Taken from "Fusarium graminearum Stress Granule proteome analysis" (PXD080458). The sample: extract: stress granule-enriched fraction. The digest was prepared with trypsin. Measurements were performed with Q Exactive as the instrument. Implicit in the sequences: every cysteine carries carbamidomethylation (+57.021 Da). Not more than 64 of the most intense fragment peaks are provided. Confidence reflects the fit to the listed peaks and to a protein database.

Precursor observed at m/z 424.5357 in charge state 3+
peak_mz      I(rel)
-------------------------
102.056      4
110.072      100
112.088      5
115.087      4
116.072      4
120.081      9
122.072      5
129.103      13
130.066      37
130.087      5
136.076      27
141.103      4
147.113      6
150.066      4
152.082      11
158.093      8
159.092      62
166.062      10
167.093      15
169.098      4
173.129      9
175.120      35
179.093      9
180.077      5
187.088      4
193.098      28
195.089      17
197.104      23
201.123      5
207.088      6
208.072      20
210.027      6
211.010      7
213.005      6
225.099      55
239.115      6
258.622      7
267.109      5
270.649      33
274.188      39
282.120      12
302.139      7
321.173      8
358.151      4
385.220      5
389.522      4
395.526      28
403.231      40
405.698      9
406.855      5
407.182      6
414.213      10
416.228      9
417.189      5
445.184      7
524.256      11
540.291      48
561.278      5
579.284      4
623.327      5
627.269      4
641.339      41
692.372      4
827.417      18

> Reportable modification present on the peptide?
None to report.

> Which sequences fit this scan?
* SHGYWTHEVR, 99%

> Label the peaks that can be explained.
immonium E 102.056, immonium H 110.072, immonium R-NH3 112.088, immonium Y 136.076, y1-NH3 158.093, immonium W 159.092, int(HG-CO) 167.093, y1 175.120, int(HG) 195.089, a2 197.104, b2-H2O 207.088, b2 225.099, int(TH) 239.115, int(HE) 267.109, y4++ 270.649, y2 274.188, b3 282.120, y5++ 321.173, int(HGY) 358.151, y3-H2O 385.220, y9+++ 395.526, y3 403.231, y6-NH3++ 405.698, y6++ 414.213, a4 417.189, b4 445.184, y8++ 524.256, y4 540.291, y5-H2O 623.327, y5 641.339, y6 827.417